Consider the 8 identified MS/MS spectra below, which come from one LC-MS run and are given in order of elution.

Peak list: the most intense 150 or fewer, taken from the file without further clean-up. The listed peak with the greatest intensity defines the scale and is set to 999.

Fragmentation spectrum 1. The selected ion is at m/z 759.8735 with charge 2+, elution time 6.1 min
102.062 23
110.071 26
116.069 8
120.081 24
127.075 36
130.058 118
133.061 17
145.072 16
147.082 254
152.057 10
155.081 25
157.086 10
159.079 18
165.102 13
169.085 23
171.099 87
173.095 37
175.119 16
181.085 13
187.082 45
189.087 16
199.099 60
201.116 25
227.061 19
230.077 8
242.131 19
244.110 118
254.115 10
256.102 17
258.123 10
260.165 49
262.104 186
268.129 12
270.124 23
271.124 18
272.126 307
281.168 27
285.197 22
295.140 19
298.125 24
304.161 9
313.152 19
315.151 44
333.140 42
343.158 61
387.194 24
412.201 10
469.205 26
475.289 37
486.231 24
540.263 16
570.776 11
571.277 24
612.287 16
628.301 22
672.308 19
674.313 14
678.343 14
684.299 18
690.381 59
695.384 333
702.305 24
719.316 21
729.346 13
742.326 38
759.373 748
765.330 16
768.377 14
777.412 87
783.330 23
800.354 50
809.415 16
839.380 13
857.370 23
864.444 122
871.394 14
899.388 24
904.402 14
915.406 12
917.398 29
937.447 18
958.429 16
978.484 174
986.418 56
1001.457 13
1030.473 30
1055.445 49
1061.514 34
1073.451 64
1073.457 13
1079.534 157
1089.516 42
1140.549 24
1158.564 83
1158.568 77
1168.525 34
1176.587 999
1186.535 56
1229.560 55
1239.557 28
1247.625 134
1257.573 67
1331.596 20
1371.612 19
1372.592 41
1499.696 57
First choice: GDVAPTNSSSQSQLK, 99%
Calculated mass: 1517.7322 Da
Error: +0.2 ppm
Bond coverage: 8 of 14
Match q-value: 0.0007
Fragment ions: y4 at 475.289 | y6 at 690.381 | y7 at 777.412 | y8 at 864.444 | y9 at 978.484 | y10 at 1079.534 | y10++ at 540.263 | y11 at 1176.587 | y12 at 1247.625 | b3 at 272.126 | b4 at 343.158 | b8 at 742.326 | y10-H2O at 1061.514 | y11-H2O at 1158.568 | b3-H2O at 254.115 | b10-NH3 at 899.388 | int(SSS) at 262.104 | int(PTN-H2O) at 295.140 | int(PTN) at 313.152

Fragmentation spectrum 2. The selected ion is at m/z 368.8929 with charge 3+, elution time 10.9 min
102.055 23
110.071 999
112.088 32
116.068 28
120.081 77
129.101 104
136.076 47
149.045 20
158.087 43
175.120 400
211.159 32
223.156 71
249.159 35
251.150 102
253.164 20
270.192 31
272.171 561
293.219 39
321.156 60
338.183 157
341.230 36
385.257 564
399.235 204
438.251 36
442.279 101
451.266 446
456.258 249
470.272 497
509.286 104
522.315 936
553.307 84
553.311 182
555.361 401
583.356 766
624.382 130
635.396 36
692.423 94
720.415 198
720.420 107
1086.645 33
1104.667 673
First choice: RIEALHLPR, 99%
Calculated mass: 1103.6564 Da
Error: +0.5 ppm
Bond coverage: 7 of 8
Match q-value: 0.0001
Fragment ions: y1 at 175.120 | y2 at 272.171 | y3 at 385.257 | y4 at 522.315 | y5 at 635.396 | b2 at 270.192 | b3 at 399.235 | b4 at 470.272 | b5 at 583.356 | b6 at 720.415 | b2-NH3 at 253.164 | a4 at 442.279 | a5 at 555.361 | a6 at 692.423 | precursor at 1104.667 | int(LH-CO) at 223.156 | int(LH) at 251.150 | E immonium at 102.055 | H immonium at 110.071 | R-NH3 immonium at 112.088
Another precursor seems to contribute: ALRDPVIYR [z=3] - y2 at 338.183 | b3 at 341.230 | y3 at 451.266 | b4 at 456.258 | b5 at 553.311

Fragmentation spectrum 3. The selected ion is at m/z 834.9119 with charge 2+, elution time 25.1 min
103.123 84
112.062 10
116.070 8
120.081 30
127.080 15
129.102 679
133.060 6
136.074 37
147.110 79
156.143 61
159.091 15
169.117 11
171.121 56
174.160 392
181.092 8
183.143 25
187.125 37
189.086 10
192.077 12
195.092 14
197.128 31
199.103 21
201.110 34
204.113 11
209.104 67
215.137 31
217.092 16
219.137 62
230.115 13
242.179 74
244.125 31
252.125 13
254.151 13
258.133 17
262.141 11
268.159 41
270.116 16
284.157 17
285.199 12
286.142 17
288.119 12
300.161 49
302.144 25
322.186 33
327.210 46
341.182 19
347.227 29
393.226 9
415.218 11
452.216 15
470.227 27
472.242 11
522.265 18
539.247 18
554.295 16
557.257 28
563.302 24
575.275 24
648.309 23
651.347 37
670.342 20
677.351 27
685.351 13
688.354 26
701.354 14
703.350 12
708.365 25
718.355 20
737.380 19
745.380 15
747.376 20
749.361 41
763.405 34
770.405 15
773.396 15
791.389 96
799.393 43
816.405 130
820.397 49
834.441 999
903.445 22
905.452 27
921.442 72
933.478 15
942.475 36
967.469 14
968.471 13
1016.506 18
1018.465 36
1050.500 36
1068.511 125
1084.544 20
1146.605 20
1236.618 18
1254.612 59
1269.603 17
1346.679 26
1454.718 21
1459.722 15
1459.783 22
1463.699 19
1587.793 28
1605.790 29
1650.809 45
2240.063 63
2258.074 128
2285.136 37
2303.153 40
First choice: ITAESVFTATSYNHK, 99%
Calculated mass: 1667.8155 Da
Error: -3.7 ppm
Bond coverage: 8 of 14
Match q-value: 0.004
Fragment ions: y1 at 147.110 | y5 at 648.309 | y6 at 749.361 | y7 at 820.397 | y8 at 921.442 | y9 at 1068.511 | y11 at 1254.612 | b2 at 215.137 | b4 at 415.218 | y1-H2O at 129.102 | y8-H2O at 903.445 | y8-H2O++ at 452.216 | y9-H2O at 1050.500 | y11-H2O at 1236.618 | b2-H2O at 197.128 | F immonium at 120.081 | Y immonium at 136.074

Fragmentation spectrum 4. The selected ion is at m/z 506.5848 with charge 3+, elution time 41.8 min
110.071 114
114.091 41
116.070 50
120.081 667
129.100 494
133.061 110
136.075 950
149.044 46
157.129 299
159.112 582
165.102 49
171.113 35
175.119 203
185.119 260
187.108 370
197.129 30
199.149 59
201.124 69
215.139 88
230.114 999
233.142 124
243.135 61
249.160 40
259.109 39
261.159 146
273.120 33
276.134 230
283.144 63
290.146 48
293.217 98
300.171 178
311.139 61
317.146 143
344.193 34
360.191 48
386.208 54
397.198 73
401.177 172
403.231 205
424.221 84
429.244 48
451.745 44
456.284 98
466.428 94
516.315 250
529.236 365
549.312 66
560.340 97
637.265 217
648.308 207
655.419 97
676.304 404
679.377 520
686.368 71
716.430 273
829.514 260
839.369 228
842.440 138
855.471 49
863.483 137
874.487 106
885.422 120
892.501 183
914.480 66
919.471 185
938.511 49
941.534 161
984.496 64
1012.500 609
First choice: REDQFYYLLDR, 99%
Calculated mass: 1516.7310 Da
Error: +1.0 ppm
Bond coverage: 8 of 10
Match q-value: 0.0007
Fragment ions: y1 at 175.119 | y2 at 290.146 | y3 at 403.231 | y4 at 516.315 | y5 at 679.377 | y6 at 842.440 | b3 at 401.177 | b4 at 529.236 | b5 at 676.304 | b6 at 839.369 | y2-NH3 at 273.120 | a5 at 648.308 | F immonium at 120.081 | Y immonium at 136.075

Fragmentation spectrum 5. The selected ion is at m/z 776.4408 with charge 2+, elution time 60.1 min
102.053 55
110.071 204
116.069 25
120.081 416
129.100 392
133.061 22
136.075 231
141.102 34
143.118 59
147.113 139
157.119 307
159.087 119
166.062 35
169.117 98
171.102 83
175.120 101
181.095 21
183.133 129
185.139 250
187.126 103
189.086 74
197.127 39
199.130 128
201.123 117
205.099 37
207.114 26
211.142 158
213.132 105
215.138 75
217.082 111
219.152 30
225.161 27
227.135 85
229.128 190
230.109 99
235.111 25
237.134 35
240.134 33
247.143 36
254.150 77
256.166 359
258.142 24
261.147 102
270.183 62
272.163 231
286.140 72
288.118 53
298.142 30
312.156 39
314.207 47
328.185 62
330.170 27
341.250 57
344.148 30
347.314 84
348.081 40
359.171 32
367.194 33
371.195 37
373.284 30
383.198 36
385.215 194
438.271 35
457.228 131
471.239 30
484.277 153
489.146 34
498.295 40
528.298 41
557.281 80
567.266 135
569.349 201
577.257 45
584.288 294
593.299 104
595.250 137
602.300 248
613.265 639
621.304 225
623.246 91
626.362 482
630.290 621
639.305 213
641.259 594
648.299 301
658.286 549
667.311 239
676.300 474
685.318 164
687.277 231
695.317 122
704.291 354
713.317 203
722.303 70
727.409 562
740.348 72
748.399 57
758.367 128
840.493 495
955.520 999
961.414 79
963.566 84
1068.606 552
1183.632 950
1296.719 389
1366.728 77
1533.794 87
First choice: VGVLDIDLTGPSLPR, 99%
Calculated mass: 1550.8668 Da
Error: +0.2 ppm
Bond coverage: 8 of 14
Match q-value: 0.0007
Fragment ions: y1 at 175.120 | y6 at 626.362 | y7 at 727.409 | y8 at 840.493 | y9 at 955.520 | y10 at 1068.606 | y11 at 1183.632 | y12 at 1296.719 | b3 at 256.166 | b5 at 484.277 | int(LTG-H2O) at 254.150 | int(GVL) at 270.183 | int(LTG) at 272.163 | int(VLD) at 328.185 | int(DID) at 344.148 | int(LDID) at 457.228

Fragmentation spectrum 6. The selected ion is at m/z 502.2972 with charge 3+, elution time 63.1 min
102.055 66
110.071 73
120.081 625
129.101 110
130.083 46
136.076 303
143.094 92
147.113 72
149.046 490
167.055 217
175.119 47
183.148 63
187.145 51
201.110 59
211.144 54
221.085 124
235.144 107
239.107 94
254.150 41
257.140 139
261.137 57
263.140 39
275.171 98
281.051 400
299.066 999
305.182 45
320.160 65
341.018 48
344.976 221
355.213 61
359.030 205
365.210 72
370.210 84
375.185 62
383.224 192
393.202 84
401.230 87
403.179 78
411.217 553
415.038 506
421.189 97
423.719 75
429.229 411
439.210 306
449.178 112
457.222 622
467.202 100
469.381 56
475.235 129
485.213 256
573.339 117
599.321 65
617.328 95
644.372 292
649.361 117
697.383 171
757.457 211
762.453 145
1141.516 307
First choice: VYGLTTILANAIQK, 90%
Calculated mass: 1503.8661 Da
Error: +2.4 ppm
Bond coverage: 7 of 13
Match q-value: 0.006
Fragment ions: y1 at 147.113 | y2 at 275.171 | y5 at 573.339 | y6 at 644.372 | y7 at 757.457 | b2 at 263.140 | b3 at 320.160 | y1-H2O at 129.101 | b6-H2O at 617.328 | a2 at 235.144 | Y immonium at 136.076

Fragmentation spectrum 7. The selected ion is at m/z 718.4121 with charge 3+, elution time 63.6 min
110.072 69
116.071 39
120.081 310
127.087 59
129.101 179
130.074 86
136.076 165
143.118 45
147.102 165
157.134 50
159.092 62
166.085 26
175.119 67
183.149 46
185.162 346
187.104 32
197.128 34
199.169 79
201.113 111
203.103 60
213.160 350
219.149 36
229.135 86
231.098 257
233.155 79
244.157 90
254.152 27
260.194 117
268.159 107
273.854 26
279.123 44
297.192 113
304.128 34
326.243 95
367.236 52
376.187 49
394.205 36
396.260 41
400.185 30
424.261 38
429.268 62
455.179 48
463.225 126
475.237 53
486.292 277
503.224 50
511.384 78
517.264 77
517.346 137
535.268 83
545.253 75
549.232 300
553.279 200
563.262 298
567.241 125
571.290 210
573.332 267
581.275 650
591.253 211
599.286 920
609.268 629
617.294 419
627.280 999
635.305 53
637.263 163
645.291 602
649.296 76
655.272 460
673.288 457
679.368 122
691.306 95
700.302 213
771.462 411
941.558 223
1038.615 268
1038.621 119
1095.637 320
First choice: VILFSSGPGTVGPGLVVSPELK, 90%
Calculated mass: 2152.2144 Da
Error: +0.1 ppm
Bond coverage: 9 of 21
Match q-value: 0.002
Fragment ions: y2 at 260.194 | y4 at 486.292 | y5 at 573.332 | y7 at 771.462 | y9 at 941.558 | y10 at 1038.621 | y11 at 1095.637 | b2 at 213.160 | b3 at 326.243 | y1-H2O at 129.101 | a2 at 185.162 | int(VGP) at 254.152 | int(PGLV) at 367.236 | F immonium at 120.081

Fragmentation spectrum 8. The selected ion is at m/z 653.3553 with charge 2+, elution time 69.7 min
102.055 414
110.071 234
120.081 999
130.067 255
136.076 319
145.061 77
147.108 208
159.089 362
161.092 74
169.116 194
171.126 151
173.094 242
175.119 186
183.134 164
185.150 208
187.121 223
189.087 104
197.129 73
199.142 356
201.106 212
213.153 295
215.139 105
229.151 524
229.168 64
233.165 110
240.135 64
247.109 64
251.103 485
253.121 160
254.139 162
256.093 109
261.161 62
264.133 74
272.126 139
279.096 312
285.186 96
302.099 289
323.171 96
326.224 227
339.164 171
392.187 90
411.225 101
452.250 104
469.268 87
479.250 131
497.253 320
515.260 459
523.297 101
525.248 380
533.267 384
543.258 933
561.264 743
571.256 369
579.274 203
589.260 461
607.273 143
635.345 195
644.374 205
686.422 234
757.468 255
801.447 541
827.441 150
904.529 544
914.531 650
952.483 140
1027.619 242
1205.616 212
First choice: DYIIDLDLIGR, 99%
Calculated mass: 1304.6976 Da
Error: -1.2 ppm
Bond coverage: 5 of 10
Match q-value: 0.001
Fragment ions: y1 at 175.119 | y6 at 686.422 | y7 at 801.447 | y8 at 914.531 | y9 at 1027.619 | b2 at 279.096 | b3 at 392.187 | a2 at 251.103 | Y immonium at 136.076

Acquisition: Protein cleavage by trypsin.